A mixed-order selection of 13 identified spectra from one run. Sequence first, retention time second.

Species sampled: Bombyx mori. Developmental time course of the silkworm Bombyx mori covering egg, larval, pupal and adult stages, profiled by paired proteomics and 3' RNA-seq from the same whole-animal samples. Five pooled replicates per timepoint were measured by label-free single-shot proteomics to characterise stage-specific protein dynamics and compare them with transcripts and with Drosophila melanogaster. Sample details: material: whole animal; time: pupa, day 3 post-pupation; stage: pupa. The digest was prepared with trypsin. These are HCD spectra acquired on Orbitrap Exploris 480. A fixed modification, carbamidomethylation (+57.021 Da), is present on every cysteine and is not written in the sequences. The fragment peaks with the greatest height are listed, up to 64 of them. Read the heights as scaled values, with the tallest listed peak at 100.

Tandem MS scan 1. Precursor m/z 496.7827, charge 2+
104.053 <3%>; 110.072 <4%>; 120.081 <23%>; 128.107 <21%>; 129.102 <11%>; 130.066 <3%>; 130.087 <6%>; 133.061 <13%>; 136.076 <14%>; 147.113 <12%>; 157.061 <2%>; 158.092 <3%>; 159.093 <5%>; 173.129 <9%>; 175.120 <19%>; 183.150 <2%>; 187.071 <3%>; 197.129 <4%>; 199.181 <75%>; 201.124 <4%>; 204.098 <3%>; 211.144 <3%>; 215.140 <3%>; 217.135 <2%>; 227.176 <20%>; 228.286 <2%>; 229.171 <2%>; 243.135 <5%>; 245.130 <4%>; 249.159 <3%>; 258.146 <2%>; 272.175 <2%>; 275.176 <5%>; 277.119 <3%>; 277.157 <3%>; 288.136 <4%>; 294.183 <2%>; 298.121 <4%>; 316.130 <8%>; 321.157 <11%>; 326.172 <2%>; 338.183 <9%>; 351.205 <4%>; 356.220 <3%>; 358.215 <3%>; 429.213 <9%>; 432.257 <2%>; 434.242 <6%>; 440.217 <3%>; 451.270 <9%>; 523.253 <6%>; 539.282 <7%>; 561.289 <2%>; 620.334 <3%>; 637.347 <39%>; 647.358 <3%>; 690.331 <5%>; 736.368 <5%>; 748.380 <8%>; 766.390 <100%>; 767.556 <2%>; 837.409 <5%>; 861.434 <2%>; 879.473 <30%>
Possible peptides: {"IIEWLYR": 0.99}
Matched peaks:
136.076: imm. Y
158.092: y1-NH3
159.093: imm. W
175.120: y1
199.181: a2
215.140: int(IE-CO)
227.176: b2
243.135: int(IE)
249.159: int(LY-CO)
277.157: int(LY)
288.136: int(EW-CO)
298.121: int(EW-H2O)
316.130: int(EW)
321.157: y2-NH3
338.183: y2
356.220: b3
429.213: int(IEW)
434.242: y3-NH3
451.270: y3
637.347: y4
748.380: y5-H2O
766.390: y5
879.473: y6
RT (min): 89.7

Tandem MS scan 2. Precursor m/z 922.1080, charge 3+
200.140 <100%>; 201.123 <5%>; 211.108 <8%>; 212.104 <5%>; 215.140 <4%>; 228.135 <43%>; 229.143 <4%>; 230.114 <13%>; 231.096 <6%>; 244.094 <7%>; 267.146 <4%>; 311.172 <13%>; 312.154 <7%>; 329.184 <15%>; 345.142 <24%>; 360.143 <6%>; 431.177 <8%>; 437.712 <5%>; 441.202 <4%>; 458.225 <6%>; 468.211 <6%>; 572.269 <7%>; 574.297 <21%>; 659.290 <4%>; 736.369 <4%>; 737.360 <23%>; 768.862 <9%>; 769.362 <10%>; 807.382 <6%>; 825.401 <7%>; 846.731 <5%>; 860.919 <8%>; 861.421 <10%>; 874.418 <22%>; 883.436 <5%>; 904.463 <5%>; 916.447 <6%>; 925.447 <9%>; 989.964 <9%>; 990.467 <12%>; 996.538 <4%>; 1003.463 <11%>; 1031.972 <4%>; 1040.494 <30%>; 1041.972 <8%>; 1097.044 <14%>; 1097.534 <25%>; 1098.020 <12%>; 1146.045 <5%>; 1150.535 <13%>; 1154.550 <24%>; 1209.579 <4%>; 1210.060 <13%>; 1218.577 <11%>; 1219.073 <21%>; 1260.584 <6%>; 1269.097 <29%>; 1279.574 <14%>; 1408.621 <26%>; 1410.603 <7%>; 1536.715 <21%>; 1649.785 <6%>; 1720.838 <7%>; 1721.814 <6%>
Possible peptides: {"NLTQDITEEALKEEFEHYGNVER": 0.99}
Matched peaks:
200.140: a2
211.108: b2-NH3
212.104: int(TQ-H2O)
215.140: int(LT)
228.135: b2
230.114: int(TQ)
231.096: int(TE)
244.094: int(QD)
311.172: b3-H2O
312.154: b3-NH3
329.184: b3
345.142: int(TQD)
360.143: int(TEE)
431.177: int(TEEA)
437.712: y7²⁺
458.225: int(LTQD)
572.269: b5
574.297: y5
737.360: y6
768.862: y12²⁺
769.362: y12²⁺ iso1
825.401: y13²⁺
860.919: y14²⁺
861.421: y14²⁺ iso1
874.418: y7
925.447: y15²⁺
989.964: y16²⁺
990.467: y16²⁺ iso1
1003.463: y8
1031.972: y17-NH3²⁺
1040.494: y17²⁺
1097.044: y18²⁺
1146.045: y19-NH3²⁺
1150.535: y9
1154.550: y19²⁺
1209.579: y20-H2O²⁺
1210.060: y20-NH3²⁺
1218.577: y20²⁺
1219.073: y20²⁺ iso1
1260.584: y21-NH3²⁺
1269.097: y21²⁺
1279.574: y10
1408.621: y11
1536.715: y12
1649.785: y13
1720.838: y14
RT (min): 97.9

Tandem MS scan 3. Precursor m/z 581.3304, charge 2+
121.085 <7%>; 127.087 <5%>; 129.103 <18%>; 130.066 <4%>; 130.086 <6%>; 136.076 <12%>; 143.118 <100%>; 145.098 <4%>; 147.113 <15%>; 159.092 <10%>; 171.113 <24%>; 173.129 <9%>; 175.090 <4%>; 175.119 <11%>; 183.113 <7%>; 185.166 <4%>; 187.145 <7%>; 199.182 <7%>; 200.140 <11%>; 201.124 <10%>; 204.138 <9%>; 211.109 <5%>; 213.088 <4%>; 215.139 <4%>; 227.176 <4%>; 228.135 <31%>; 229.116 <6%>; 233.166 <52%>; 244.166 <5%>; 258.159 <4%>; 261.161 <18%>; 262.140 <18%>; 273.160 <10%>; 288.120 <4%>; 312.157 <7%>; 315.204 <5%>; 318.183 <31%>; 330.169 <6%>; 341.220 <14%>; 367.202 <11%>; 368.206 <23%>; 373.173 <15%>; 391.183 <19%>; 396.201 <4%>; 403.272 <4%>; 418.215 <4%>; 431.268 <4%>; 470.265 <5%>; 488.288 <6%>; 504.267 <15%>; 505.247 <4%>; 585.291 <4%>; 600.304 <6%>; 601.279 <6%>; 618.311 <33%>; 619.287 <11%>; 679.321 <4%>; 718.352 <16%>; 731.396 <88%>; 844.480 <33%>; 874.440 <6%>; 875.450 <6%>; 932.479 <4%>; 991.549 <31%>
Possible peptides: {"GIFILNIEDK": 0.99}
Matched peaks:
129.103: y1-H2O
130.086: y1-NH3
143.118: a2
147.113: y1
171.113: b2
199.182: int(IL-CO)
200.140: int(LN-CO)
227.176: int(IL)
228.135: int(LN)
233.166: int(IF-CO)
261.161: int(IF)
262.140: y2
318.183: b3
341.220: int(ILN)
373.173: y3-H2O
391.183: y3
403.272: a4
431.268: b4
470.265: int(LNIE)
488.288: int(FILN)
504.267: y4
600.304: y5-H2O
601.279: y5-NH3
618.311: y5
731.396: y6
844.480: y7
991.549: y8
RT (min): 102.0

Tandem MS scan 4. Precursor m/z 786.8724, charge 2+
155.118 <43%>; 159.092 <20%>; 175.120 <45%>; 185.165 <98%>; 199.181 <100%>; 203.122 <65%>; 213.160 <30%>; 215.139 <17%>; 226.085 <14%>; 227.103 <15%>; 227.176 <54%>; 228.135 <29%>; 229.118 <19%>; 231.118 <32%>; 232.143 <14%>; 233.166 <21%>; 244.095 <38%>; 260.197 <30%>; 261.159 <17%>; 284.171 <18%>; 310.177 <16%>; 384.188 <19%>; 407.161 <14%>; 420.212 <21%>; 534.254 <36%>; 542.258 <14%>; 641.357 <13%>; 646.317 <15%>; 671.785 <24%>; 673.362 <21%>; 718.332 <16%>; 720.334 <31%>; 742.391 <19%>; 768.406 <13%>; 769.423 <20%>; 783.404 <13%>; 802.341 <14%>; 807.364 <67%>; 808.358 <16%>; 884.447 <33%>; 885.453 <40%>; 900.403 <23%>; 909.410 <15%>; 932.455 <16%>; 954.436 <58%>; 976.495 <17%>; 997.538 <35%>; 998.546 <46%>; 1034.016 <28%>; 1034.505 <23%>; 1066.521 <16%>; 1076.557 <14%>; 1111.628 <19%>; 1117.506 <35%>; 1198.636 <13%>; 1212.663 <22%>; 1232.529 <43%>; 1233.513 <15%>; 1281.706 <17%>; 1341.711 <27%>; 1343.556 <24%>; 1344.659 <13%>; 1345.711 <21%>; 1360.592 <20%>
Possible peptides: {"LVQDYFSWNGTDK": 0.99}
Matched peaks:
159.092: imm. W
185.165: a2
213.160: b2
407.161: int(QDY)
420.212: y4
534.254: y5
671.785: y11-H2O²⁺
720.334: y6
807.364: y7
954.436: y8
1117.506: y9
1232.529: y10
1343.556: y11-NH3
1360.592: y11
Apparently also in the isolation window: VMETLLTQIEEHK [z=2] - b2 231.118, y2 284.171, y4 542.258, y6 783.404, y7 884.447, y8 997.538
RT (min): 87.2

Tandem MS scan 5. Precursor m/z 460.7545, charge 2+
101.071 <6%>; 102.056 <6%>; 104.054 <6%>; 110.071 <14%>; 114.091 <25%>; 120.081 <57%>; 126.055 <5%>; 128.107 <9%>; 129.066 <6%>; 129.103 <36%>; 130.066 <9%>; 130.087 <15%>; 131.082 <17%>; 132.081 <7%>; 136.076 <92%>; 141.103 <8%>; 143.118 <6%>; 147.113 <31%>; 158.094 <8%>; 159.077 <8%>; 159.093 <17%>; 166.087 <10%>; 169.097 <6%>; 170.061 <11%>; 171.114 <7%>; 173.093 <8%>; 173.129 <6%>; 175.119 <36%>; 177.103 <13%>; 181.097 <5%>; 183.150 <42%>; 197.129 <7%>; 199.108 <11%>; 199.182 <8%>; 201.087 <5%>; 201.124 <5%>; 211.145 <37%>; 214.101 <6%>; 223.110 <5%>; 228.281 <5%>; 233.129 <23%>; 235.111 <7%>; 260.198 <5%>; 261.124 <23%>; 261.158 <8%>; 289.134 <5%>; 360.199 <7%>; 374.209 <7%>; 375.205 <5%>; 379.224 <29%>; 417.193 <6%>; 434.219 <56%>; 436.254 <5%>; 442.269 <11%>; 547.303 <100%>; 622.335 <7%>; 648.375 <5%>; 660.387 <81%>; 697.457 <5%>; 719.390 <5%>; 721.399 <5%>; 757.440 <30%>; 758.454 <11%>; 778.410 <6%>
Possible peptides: {"YPLIGAMR": 0.99}
Matched peaks:
101.071: int(GA-CO)
104.054: imm. M
129.066: int(GA)
136.076: imm. Y
143.118: int(IG-CO)
158.094: y1-NH3
171.114: int(IG)
175.119: y1
183.150: int(PL-CO)
211.145: int(PL)
233.129: a2
261.124: b2
289.134: y2-NH3
374.209: b3
379.224: y7²⁺
417.193: y4-NH3
434.219: y4
547.303: y5
660.387: y6
757.440: y7
RT (min): 73.5

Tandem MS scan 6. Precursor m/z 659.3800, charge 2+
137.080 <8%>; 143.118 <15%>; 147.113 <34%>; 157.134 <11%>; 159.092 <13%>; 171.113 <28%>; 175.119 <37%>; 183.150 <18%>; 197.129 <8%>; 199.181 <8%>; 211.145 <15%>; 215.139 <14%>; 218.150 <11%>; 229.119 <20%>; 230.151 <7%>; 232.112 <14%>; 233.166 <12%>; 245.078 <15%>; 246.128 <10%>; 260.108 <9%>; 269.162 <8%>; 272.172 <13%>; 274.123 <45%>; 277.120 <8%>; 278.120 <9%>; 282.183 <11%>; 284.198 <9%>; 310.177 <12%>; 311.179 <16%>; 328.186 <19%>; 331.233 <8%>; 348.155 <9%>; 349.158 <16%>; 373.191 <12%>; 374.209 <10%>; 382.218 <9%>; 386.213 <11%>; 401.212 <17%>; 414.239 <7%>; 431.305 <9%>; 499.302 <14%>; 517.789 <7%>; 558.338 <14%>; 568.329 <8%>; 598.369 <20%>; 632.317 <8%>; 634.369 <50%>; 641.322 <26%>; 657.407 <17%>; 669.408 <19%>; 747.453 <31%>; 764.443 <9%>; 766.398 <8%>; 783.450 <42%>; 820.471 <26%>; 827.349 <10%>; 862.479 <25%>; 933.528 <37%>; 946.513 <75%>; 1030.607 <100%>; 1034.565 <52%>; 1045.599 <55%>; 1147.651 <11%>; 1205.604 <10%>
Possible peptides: {"VAITADIPFSKR": 0.99}
Matched peaks:
143.118: a2
171.113: b2
175.119: y1
284.198: b3
517.789: y9²⁺
634.369: y5
747.453: y6
862.479: y7
1034.565: y9
1147.651: y10
Apparently also in the isolation window: ICVYNAVINPR [z=2] - y2 272.172, b2 274.123, b3 373.191, y3 386.213, y4 499.302, y5 598.369, y6 669.408, y7 783.450, y8 946.513
RT (min): 74.7

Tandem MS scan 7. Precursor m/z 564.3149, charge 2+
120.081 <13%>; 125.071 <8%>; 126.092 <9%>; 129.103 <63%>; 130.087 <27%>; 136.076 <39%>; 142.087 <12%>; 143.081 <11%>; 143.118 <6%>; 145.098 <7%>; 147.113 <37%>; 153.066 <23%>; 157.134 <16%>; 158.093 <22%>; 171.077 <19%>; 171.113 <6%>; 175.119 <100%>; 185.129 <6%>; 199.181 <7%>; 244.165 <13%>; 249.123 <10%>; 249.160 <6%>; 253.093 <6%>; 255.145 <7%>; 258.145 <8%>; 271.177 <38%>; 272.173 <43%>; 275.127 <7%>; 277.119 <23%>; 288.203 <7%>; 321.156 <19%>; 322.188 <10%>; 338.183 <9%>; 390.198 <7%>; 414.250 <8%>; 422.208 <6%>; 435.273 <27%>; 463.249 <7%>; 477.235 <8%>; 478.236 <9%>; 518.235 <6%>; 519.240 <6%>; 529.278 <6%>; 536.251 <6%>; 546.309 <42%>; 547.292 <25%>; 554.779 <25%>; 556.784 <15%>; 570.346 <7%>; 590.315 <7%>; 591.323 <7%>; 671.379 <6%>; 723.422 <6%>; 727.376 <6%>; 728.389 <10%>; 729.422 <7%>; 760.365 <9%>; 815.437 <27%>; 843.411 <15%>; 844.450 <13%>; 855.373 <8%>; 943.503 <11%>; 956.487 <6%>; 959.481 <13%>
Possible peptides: {"ALQGSTGVAAPR": 0.99}
Matched peaks:
157.134: a2
158.093: y1-NH3
175.119: y1
185.129: b2
255.145: y2-NH3
258.145: int(TGV)
272.173: y2
414.250: y4
463.249: y10-H2O²⁺
570.346: y6
671.379: y7
815.437: y9
943.503: y10
RT (min): 38.9

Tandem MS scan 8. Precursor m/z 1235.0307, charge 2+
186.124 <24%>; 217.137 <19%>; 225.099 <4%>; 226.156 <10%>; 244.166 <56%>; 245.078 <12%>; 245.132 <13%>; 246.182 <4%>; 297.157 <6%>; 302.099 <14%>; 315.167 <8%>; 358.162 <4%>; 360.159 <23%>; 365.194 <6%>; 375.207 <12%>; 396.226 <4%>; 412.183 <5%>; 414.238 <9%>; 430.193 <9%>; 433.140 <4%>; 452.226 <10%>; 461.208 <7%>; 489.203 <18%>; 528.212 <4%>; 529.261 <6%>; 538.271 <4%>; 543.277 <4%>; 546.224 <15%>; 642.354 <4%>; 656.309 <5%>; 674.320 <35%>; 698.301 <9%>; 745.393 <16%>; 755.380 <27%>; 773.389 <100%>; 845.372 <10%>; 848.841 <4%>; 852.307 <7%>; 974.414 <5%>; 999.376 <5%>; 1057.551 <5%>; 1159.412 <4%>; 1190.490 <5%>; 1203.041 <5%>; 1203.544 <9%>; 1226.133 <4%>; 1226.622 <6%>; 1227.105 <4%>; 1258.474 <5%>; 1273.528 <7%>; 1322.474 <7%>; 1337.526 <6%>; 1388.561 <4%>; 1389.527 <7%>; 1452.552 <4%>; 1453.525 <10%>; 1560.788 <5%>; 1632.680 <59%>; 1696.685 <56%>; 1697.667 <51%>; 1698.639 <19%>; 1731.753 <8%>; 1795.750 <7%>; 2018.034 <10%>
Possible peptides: {"MLDEGKVPFDM(+15.99)SEEFCYMPK": 0.99}
Matched peaks:
186.124: int(GK)
217.137: a2
226.156: y2-H2O
244.166: y2
245.078: int(DE)
245.132: b2
297.157: int(EGK-H2O)
302.099: int(DEG)
315.167: int(EGK)
358.162: int(LDE)
360.159: b3
375.207: y3
414.238: int(EGKV)
430.193: int(DEGK)
461.208: a4
489.203: b4
528.212: b5-H2O
538.271: y4
546.224: b5
656.309: b6-H2O
674.320: b6
698.301: y5
745.393: a7
755.380: b7-H2O
773.389: b7
845.372: y6
848.841: y13²⁺
974.414: y7
1190.490: y9
1273.528: y10-CH4SO
1337.526: y10
1388.561: y11-CH4SO
1452.552: y11
1632.680: y13-CH4SO
1696.685: y13
1731.753: y14-CH4SO
1795.750: y14
RT (min): 92.4

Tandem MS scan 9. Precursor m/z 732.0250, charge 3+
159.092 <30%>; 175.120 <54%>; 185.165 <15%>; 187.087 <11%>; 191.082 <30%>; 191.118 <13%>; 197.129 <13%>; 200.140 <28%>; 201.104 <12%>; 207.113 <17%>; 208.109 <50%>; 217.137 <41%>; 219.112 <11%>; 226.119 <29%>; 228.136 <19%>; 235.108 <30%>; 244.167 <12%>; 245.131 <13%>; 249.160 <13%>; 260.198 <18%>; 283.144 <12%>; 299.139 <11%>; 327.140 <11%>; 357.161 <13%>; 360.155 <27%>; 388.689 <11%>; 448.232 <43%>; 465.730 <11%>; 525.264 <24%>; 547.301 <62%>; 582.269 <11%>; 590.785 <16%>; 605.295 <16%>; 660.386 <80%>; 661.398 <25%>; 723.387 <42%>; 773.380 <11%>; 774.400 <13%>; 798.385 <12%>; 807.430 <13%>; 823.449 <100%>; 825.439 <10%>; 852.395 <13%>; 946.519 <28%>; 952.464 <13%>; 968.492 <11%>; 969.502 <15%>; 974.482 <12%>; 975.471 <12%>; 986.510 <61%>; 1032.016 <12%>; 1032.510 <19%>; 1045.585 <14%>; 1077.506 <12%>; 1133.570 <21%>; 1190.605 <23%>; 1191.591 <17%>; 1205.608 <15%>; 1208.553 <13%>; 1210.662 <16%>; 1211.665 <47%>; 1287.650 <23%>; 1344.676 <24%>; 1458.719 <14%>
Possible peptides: {"MPQIEHNGPGFYYLVSWR": 0.99}
Matched peaks:
159.092: imm. W
175.120: y1
201.104: a2
226.119: int(PQ)
357.161: b3
448.232: y3
547.301: y4
660.386: y5
798.385: y13²⁺
823.449: y6
968.492: y7-H2O
974.482: y16-H2O²⁺
986.510: y7
1032.016: y17²⁺
1032.510: y17²⁺ iso1
1133.570: y8
1190.605: y9
1208.553: b11
1287.650: y10
1344.676: y11
1458.719: y12
RT (min): 103.6

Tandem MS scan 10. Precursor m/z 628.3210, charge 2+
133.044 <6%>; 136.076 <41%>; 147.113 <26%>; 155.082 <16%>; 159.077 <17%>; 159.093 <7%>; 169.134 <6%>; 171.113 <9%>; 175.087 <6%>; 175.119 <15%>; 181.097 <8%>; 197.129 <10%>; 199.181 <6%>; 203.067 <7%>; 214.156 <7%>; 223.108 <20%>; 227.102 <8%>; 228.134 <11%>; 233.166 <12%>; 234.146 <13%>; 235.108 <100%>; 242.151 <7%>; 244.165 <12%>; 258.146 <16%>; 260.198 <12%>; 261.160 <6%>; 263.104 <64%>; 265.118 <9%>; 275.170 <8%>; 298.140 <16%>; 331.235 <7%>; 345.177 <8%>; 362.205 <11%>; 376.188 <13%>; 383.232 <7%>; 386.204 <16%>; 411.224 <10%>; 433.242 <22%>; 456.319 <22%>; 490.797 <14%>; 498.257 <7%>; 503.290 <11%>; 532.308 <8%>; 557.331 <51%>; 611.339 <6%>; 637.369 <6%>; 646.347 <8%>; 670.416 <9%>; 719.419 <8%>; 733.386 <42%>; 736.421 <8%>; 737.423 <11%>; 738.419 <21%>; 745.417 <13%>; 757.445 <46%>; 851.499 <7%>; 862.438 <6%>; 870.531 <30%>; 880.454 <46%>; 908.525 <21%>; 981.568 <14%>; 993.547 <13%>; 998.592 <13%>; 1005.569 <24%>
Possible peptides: {"DFLFSNVAQSK": 0.99}
Matched peaks:
147.113: y1
234.146: y2
235.108: a2
258.146: y5-NH3²⁺
263.104: b2
345.177: y3-NH3
362.205: y3
376.188: b3
386.204: int(VAQS)
433.242: y4
532.308: y5
646.347: y6
733.386: y7
862.438: y8-H2O
880.454: y8
993.547: y9
RT (min): 88.4

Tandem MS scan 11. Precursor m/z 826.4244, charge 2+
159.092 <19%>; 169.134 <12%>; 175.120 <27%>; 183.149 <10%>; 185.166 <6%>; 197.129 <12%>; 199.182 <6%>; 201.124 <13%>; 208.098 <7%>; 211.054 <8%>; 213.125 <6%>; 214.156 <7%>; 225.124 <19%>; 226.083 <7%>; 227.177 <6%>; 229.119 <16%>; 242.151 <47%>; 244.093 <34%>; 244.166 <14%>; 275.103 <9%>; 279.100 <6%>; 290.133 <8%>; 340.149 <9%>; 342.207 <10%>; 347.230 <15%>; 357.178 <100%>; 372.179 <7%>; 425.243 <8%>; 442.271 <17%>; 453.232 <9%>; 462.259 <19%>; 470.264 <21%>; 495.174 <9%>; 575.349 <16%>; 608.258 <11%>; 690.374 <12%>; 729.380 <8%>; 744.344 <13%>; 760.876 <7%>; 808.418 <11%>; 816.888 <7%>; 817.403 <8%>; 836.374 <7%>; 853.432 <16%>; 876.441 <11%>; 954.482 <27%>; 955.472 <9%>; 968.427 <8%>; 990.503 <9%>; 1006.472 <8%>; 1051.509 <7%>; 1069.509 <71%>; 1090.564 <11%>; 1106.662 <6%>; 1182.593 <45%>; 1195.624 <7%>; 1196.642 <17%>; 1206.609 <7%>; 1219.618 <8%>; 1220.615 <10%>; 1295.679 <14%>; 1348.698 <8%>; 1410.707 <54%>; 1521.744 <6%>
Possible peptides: {"IQDLIDTYDIDSLK": 0.99}
Matched peaks:
199.182: int(LI-CO)
201.124: int(SL)
214.156: a2
225.124: b2-NH3
227.177: int(LI)
229.119: int(DL)
242.151: b2
244.093: int(QD)
279.100: int(YD)
340.149: b3-NH3
342.207: int(DLI)
347.230: y3
357.178: b3
442.271: a4
453.232: b4-NH3
462.259: y4
470.264: b4
495.174: int(DTYD)
690.374: y6
760.876: y13-H2O²⁺
853.432: y7
954.482: y8
1069.509: y9
1182.593: y10
1295.679: y11
1410.707: y12
1521.744: y13-NH3
RT (min): 99.2

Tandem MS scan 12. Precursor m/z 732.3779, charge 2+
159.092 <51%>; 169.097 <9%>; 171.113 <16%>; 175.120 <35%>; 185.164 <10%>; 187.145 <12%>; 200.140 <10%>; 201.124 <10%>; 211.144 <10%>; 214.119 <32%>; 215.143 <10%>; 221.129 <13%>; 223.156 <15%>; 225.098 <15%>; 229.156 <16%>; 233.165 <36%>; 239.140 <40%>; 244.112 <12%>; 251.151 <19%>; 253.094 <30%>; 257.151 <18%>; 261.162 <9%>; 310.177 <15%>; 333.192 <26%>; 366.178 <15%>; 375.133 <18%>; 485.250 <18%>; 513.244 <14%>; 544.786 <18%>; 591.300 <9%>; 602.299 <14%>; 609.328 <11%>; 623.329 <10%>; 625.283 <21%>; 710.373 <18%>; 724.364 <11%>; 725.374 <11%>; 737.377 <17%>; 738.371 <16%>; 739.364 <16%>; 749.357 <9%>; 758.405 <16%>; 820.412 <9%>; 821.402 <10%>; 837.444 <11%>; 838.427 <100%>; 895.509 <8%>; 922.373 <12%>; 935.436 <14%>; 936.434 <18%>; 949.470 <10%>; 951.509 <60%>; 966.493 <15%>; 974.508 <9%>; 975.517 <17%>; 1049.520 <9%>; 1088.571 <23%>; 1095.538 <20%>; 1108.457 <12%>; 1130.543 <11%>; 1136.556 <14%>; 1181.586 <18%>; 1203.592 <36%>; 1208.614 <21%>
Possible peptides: {"FIDHLTNWYVR": 0.99}
Matched peaks:
159.092: imm. W
175.120: y1
233.165: a2
261.162: b2
366.178: int(IDH)
485.250: a4
513.244: b4
544.786: y8²⁺
602.299: y9²⁺
623.329: y4
737.377: y5
820.412: y6-H2O
821.402: y6-NH3
838.427: y6
951.509: y7
1088.571: y8
1203.592: y9
RT (min): 84.2

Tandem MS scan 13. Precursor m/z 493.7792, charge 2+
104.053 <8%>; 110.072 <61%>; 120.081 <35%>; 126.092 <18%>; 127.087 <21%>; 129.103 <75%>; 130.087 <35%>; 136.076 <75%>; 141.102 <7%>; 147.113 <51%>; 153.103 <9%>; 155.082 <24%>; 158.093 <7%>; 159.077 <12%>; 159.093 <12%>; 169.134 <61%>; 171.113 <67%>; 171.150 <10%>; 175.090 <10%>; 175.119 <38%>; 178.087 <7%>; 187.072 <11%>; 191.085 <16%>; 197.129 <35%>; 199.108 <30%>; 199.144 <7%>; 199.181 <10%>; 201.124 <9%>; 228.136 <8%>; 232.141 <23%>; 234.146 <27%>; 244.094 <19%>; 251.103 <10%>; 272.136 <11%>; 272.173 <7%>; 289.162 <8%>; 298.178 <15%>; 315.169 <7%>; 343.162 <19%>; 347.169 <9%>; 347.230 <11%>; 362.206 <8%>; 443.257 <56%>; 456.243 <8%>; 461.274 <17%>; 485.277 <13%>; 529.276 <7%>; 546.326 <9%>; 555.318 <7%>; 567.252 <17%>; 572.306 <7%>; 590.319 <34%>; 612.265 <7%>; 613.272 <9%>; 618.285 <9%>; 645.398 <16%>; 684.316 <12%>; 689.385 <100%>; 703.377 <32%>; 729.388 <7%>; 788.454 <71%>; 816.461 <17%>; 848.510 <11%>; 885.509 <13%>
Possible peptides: {"TPVVENLSK": 0.99}
Matched peaks:
129.103: y1-H2O
130.087: y1-NH3
147.113: y1
171.113: a2
199.108: b2
234.146: y2
298.178: b3
315.169: int(NLS)
343.162: int(VEN)
347.230: y3
443.257: y8²⁺
461.274: y4
572.306: y5-H2O
590.319: y5
689.385: y6
788.454: y7
885.509: y8
RT (min): 46.5